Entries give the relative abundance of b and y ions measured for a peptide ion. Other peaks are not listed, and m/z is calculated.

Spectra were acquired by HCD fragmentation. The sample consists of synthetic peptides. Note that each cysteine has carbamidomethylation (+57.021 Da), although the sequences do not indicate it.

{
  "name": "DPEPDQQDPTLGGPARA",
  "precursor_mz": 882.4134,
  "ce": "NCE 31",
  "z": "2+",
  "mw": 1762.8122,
  "ms2": [[213.087,31,"b2"],[246.156,4,"y2"],[342.130,26,"b3"],[414.246,8,"y4"],[439.182,2,"b4"],[471.267,10,"y5"],[528.289,36,"y6"],[554.209,3,"b5"],[641.373,11,"y7"],[682.268,5,"b6"],[711.852,56,"y14++"],[742.421,4,"y8"],[810.326,6,"b7"],[824.900,4,"y16++"],[839.473,100,"y9"],[925.353,6,"b8"],[954.500,23,"y10"],[1082.559,16,"y11"],[1210.617,8,"y12"],[1325.644,5,"y13"],[1422.697,32,"y14"],[1551.740,2,"y15"]]
}

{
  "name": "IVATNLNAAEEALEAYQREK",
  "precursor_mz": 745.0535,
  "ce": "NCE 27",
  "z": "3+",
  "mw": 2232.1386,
  "ms2": [[147.113,2,"y1"],[213.160,34,"b2"],[284.197,7,"b3"],[385.245,2,"b4"],[432.257,2,"y3"],[499.287,1,"b5"],[560.315,2,"y4"],[683.336,2,"y11++"],[718.854,6,"y12++"],[723.378,5,"y5"],[754.373,10,"y13++"],[794.416,7,"y6"],[811.394,28,"y14++"],[867.936,16,"y15++"],[923.458,7,"y7"],[924.958,21,"y16++"],[975.482,31,"y17++"],[1011.000,100,"y18++"],[1036.542,4,"y8"],[1060.535,11,"y19++"],[1107.579,4,"y9"],[1236.622,4,"y10"],[1365.664,4,"y11"],[1436.702,4,"y12"],[1507.739,3,"y13"],[1621.782,2,"y14"]]
}

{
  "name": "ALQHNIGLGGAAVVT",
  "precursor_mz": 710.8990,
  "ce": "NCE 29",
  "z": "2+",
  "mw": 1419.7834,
  "ms2": [[120.066,4,"y1"],[185.128,1,"b2"],[219.134,35,"y2"],[313.187,1,"b3"],[318.202,2,"y3"],[424.243,4,"b8++"],[450.246,3,"b4"],[452.754,8,"b9++"],[481.264,59,"b10++"],[516.783,100,"b11++"],[552.301,59,"b12++"],[564.289,9,"b5"],[601.836,8,"b13++"],[677.373,13,"b6"],[734.394,6,"b7"],[847.478,12,"b8"],[904.500,4,"b9"],[961.521,9,"b10"],[1032.558,15,"b11"],[1103.596,41,"b12"],[1202.664,18,"b13"]]
}

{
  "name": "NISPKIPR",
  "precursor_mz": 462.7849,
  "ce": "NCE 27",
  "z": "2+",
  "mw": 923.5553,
  "ms2": [[175.119,2,"y1"],[228.134,54,"b2"],[257.179,3,"y4++"],[272.172,10,"y2"],[305.705,20,"y5++"],[315.166,18,"b3"],[349.221,100,"y6++"],[385.256,5,"y3"],[405.763,11,"y7++"],[513.351,6,"y4"],[610.404,84,"y5"],[653.398,3,"b6"],[697.436,96,"y6"],[810.520,1,"y7"]]
}

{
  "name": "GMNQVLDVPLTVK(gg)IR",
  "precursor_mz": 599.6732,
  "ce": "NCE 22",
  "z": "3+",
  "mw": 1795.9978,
  "ms2": [[175.119,3,"y1"],[189.069,10,"b2"],[288.203,7,"y2"],[303.112,6,"b3"],[315.208,4,"y4++"],[365.732,9,"y5++"],[431.171,11,"b4"],[470.801,100,"y7++"],[520.335,17,"y8++"],[530.239,19,"b5"],[530.341,18,"y3"],[577.848,9,"y9++"],[629.409,14,"y4"],[634.390,51,"y10++"],[643.323,6,"b6"],[683.924,33,"y11++"],[730.457,35,"y5"],[747.954,15,"y12++"],[758.350,15,"b7"],[804.975,39,"y13++"],[843.541,11,"y6"],[857.419,23,"b8"],[940.594,47,"y7"],[954.471,2,"b9"],[1039.662,2,"y8"],[1067.555,3,"b10"],[1154.689,4,"y9"],[1168.603,1,"b11"],[1267.773,3,"y10"],[1366.842,1,"y11"]]
}

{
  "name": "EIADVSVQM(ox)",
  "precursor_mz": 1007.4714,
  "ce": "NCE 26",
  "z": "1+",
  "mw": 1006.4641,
  "ms2": [[166.053,5,"y1"],[243.134,3,"b2"],[294.112,100,"y2"],[314.171,3,"b3"],[393.180,29,"y3"],[429.198,23,"b4"],[480.212,60,"y4"],[528.266,33,"b5"],[579.281,28,"y5"],[615.298,27,"b6"],[694.308,8,"y6"],[714.367,18,"b7"],[765.345,11,"y7"],[842.425,16,"b8"]]
}

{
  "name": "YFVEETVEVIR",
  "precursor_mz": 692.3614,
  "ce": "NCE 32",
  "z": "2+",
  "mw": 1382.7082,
  "ms2": [[175.119,14,"y1"],[288.203,7,"y2"],[311.139,94,"b2"],[387.271,11,"y3"],[410.207,11,"b3"],[516.314,18,"y4"],[539.250,4,"b4"],[615.382,18,"y5"],[716.430,41,"y6"],[845.473,55,"y7"],[974.515,100,"y8"],[1073.584,96,"y9"],[1220.652,9,"y10"]]
}

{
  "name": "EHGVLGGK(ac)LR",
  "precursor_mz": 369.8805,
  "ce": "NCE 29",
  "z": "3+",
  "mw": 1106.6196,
  "ms2": [[175.119,20,"y1"],[229.658,8,"y3++"],[258.169,10,"y4++"],[267.109,21,"b2"],[286.679,2,"y5++"],[288.203,51,"y2"],[324.130,49,"b3"],[423.199,42,"b4"],[458.309,17,"y3"],[515.330,33,"y4"],[536.283,5,"b5"],[572.352,100,"y5"],[593.304,3,"b6"],[685.436,1,"y6"]]
}

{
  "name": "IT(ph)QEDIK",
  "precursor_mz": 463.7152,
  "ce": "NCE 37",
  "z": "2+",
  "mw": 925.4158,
  "ms2": [[147.113,80,"y1"],[260.197,100,"y2"],[295.105,2,"b2"],[375.224,27,"y3"],[504.266,25,"y4"],[632.325,17,"y5"]]
}

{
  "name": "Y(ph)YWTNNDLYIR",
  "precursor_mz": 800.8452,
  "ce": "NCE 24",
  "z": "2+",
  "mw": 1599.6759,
  "ms2": [[175.119,20,"y1"],[288.203,19,"y2"],[407.100,27,"b2"],[451.266,27,"y3"],[564.350,11,"y4"],[593.180,54,"b3"],[597.799,70,"y9++"],[679.377,13,"y5"],[694.227,13,"b4"],[793.420,24,"y6"],[808.270,1,"b5"],[907.463,48,"y7"],[922.313,1,"b6"],[1008.511,100,"y8"],[1037.340,2,"b7"],[1150.424,4,"b8"],[1194.590,44,"y9"],[1313.487,4,"b9"],[1426.572,2,"b10"]]
}